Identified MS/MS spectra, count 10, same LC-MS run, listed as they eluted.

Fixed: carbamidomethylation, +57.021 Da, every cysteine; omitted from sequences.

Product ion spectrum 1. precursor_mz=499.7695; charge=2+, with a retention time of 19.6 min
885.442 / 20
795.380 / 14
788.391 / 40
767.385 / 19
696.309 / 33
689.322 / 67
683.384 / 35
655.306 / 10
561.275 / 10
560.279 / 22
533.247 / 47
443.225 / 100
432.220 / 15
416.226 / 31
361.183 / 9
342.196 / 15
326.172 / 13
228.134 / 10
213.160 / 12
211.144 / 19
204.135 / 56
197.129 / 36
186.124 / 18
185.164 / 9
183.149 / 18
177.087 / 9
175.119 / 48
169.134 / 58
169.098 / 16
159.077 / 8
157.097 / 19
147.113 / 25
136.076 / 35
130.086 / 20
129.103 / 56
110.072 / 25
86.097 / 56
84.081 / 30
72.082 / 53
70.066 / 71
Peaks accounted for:
175.119  y1
361.183  y3
432.220  y4
560.279  y5
689.322  y6
788.391  y7
885.442  y8
443.225  y8++
211.144  b2
183.149  a2
169.134  int. PV-CO
197.129  int. PV
326.172  int. PVE
70.066  Imm-P
72.082  Imm-V
86.097  Imm-L/I
First choice: IPVEQAADR (prob. 99%)
Backbone bonds with an ion: 7 of 8
Protein's organism: Frankia alni
Order not shown by the fragments: A7-D8

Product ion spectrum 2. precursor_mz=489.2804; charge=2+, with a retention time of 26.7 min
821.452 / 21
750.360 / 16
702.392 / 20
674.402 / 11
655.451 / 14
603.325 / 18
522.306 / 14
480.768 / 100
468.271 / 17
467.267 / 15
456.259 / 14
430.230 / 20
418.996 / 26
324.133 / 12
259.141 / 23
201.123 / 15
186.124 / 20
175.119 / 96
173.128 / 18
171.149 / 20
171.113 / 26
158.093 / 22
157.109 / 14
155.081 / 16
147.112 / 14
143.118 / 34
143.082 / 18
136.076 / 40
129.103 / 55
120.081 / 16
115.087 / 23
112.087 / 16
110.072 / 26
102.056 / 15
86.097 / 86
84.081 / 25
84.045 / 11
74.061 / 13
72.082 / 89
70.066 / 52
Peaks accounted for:
175.119  y1
522.306  y4
821.452  y7
456.259  b4
603.325  b5
702.392  b6
157.109  y1-H2O
158.093  y1-NH3
259.141  y2-NH3
674.402  a6
480.768  prec-NH3++
143.118  int. GI-CO
171.113  int. GI
173.128  int. VT-CO
201.123  int. VT
72.082  Imm-V
74.061  Imm-T
84.045  Imm-E-H2O
86.097  Imm-L/I
102.056  Imm-E
112.087  Imm-R-NH3
120.081  Imm-F
First choice: RGIEFVTR (prob. 99%)
Backbone bonds with an ion: 5 of 7
Protein's organism: Frankia alni
Order not shown by the fragments: G2-E4

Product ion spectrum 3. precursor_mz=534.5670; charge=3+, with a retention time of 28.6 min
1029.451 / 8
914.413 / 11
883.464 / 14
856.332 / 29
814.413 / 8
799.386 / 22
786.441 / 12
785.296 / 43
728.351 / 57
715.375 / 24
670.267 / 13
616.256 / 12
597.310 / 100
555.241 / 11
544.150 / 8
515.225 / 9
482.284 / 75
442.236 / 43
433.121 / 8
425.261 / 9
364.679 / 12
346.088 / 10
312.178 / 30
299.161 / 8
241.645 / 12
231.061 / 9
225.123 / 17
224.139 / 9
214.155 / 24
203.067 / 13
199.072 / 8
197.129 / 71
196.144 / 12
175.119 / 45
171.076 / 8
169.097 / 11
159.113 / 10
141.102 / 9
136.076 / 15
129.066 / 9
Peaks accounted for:
175.119  y1
312.178  y2
425.261  y3
482.284  y4
241.645  y4++
597.310  y5
299.161  y5++
728.351  y6
364.679  y6++
799.386  y7
914.413  y8
1029.451  y9
515.225  y9++
616.256  y11++
224.139  b2-H2O
225.123  b2-NH3
555.241  b5-H2O
670.267  b6-H2O
785.296  b7-H2O
856.332  b8-H2O
214.155  a2
203.067  int. SD
231.061  int. DD
346.088  int. DDD
433.121  int. SDDD
First choice: QLESDDDAMDGLHR (prob. 99%)
Backbone bonds with an ion: 10 of 13
Protein's organism: Frankia alni
Order not shown by the fragments: Q1-E3, S4-D5

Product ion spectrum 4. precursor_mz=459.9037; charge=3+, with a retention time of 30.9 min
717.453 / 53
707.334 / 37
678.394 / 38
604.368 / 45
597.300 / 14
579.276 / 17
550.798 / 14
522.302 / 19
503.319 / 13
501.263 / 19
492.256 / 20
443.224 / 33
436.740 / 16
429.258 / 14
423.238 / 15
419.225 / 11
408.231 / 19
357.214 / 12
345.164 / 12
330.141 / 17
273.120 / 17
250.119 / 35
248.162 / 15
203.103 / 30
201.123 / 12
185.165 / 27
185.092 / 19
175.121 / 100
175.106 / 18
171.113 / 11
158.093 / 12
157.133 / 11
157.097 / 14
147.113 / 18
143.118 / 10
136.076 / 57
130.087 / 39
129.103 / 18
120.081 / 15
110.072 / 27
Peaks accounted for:
175.121  y1
423.238  y3
522.302  y4
678.394  y6
408.231  y7++
436.740  y8++
501.263  y9++
550.798  y10++
158.093  y1-NH3
492.256  y9-H2O++
250.119  a2
129.103  int. GV-CO
157.097  int. GV
201.123  int. VT
357.214  int. GVVT
110.072  Imm-H
120.081  Imm-F
136.076  Imm-Y
First choice: NYVEGHGVVTFR (prob. 99%)
Backbone bonds with an ion: 8 of 11
Protein's organism: Frankia alni
Order not shown by the fragments: N1-Y2, G7-V8, T10-F11

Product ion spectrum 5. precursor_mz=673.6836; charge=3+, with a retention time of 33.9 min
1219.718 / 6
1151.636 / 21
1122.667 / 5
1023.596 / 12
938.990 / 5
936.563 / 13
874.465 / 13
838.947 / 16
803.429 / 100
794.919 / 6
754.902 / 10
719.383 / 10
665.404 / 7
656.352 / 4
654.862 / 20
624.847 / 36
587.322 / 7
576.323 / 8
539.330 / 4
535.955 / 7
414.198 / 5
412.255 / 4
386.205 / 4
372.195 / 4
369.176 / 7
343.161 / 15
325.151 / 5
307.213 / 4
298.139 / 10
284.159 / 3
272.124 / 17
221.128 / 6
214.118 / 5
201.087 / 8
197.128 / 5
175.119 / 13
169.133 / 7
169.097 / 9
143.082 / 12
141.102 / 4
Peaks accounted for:
175.119  y1
539.330  y5
654.862  y13++
719.383  y14++
754.902  y15++
803.429  y16++
838.947  y17++
874.465  y18++
938.990  y19++
143.082  b2
272.124  b3
343.161  b4
414.198  b5
794.919  y16-NH3++
325.151  b4-H2O
386.205  a5
141.102  int. AP-CO
169.097  int. AP
201.087  int. AE
298.139  int. PAE
369.176  int. EAAP
First choice: AAEAAPAEGTGPPGFRPGPIR (prob. 90%)
Backbone bonds with an ion: 9 of 20
Protein's organism: Frankia alni
Order not shown by the fragments: G9-R16, P17-I20

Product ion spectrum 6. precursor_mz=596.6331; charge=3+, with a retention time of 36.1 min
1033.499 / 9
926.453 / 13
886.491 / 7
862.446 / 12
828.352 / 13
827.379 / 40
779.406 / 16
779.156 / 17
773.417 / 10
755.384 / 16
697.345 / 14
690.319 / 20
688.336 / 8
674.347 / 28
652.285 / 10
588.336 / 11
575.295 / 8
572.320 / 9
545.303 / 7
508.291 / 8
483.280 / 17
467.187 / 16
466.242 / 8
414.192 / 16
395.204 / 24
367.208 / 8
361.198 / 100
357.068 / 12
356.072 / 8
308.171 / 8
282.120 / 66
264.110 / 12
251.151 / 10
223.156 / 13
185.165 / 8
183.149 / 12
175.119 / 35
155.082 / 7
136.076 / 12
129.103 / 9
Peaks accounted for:
175.119  y1
361.198  y2
575.295  y4
690.319  y5
827.379  y6
414.192  y6++
926.453  y7
697.345  y12++
282.120  b3
395.204  b4
466.242  b5
862.446  b9
688.336  y12-H2O++
264.110  b3-H2O
367.208  a4
155.082  int. GP
223.156  int. HI-CO
251.151  int. HI
308.171  int. GHI
467.187  int. HDVD
First choice: SGHIAEGPLVHDVDWR (prob. 99%)
Backbone bonds with an ion: 9 of 15
Protein's organism: Frankia alni
Order not shown by the fragments: S1-H3, E6-L9, V13-D14

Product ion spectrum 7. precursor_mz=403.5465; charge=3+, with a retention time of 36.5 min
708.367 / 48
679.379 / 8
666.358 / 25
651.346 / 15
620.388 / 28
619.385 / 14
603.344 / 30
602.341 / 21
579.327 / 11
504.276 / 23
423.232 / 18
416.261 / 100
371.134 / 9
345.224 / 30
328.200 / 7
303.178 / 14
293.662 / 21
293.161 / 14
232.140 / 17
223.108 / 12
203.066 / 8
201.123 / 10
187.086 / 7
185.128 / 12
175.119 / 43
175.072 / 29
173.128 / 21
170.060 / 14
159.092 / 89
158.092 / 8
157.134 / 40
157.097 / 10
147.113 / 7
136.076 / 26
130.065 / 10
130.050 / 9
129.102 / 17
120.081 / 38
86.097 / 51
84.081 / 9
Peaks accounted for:
175.119  y1
303.178  y2
416.261  y3
579.327  y4
666.358  y5
201.123  b2
158.092  y1-NH3
173.128  a2
86.097  Imm-L/I
136.076  Imm-Y
First choice: TVGDAVSYIQR (prob. 99%)
Backbone bonds with an ion: 6 of 10
Protein's organism: Frankia alni
Order not shown by the fragments: T1-V2, G3-V6

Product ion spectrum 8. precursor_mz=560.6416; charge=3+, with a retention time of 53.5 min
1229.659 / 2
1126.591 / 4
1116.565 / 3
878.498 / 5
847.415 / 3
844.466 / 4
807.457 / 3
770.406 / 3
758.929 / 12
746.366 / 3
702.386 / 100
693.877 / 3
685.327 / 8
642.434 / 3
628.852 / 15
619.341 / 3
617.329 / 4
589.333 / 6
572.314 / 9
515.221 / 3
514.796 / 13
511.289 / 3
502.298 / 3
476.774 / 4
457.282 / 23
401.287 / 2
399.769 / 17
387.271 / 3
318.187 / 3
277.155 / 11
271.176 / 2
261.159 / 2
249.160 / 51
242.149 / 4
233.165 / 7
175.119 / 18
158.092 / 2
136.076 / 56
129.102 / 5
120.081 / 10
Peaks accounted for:
175.119  y1
401.287  y3
642.434  y5
399.769  y6++
457.282  y7++
514.796  y8++
572.314  y9++
628.852  y10++
702.386  y11++
758.929  y12++
277.155  b2
158.092  y1-NH3
271.176  y2-NH3
1126.591  y9-NH3
693.877  y11-NH3++
249.160  a2
233.165  int. IF-CO
242.149  int. QL
261.159  int. IF
515.221  int. DDRQ
120.081  Imm-F
136.076  Imm-Y
First choice: YIFLDDDRQLILR (prob. 99%)
Backbone bonds with an ion: 10 of 12
Protein's organism: Frankia alni
Order not shown by the fragments: Q9-L10

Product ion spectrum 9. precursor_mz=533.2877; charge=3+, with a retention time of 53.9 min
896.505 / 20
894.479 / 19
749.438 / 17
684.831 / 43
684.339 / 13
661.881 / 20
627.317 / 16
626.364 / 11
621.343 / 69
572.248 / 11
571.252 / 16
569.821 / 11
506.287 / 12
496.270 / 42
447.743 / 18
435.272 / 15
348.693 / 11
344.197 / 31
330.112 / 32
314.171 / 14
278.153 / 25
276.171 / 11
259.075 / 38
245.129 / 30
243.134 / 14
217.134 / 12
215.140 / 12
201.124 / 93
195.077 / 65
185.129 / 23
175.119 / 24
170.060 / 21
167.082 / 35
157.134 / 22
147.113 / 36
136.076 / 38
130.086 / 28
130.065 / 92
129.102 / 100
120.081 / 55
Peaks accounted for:
147.113  y1
278.153  y2
621.343  y5
749.438  y6
896.505  y7
569.821  y9++
626.364  y10++
661.881  y11++
129.102  y1-H2O
130.086  y1-NH3
259.075  b2-NH3
330.112  b3-NH3
571.252  b5-H2O
684.339  b6-H2O
314.171  int. ALE
344.197  int. PFV
120.081  Imm-F
First choice: QM(ox)ALELFKPFVMK (prob. 99%)
Backbone bonds with an ion: 8 of 12
Protein's organism: Frankia alni
Order not shown by the fragments: Q1-M2, E5-L6, P9-V11

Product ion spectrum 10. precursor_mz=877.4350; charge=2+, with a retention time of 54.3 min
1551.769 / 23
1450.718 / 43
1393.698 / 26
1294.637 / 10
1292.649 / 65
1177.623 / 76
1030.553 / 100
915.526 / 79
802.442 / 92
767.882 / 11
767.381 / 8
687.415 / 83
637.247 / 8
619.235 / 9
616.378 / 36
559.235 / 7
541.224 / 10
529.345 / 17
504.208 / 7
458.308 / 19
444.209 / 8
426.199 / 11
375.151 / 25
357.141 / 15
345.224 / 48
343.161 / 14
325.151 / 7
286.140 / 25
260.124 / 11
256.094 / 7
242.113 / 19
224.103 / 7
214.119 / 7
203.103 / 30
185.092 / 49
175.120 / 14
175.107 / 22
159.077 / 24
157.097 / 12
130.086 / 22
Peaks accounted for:
175.120  y1
345.224  y3
458.308  y4
529.345  y5
616.378  y6
687.415  y7
802.442  y8
915.526  y9
1030.553  y10
1177.623  y11
1292.649  y12
1393.698  y13
1450.718  y14
1551.769  y15
203.103  b2
767.381  y15-H2O++
185.092  b2-H2O
286.140  b3-H2O
343.161  b4-H2O
444.209  b5-H2O
559.235  b6-H2O
175.107  a2
159.077  int. TG
242.113  int. TTG-H2O
260.124  int. TTG
375.151  int. TGTD
767.882  y15-H2O++ isotope
First choice: TTTGTDFDLDASAIGLR (prob. 99%)
Backbone bonds with an ion: 14 of 16
Protein's organism: Frankia alni
Order not shown by the fragments: G15-L16

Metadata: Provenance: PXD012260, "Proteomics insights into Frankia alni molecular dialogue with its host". The sample material stems from Frankia alni ACN14a. Experimental condition: strain: ACN14a. Digestion: trypsin. Data acquired on Q Exactive.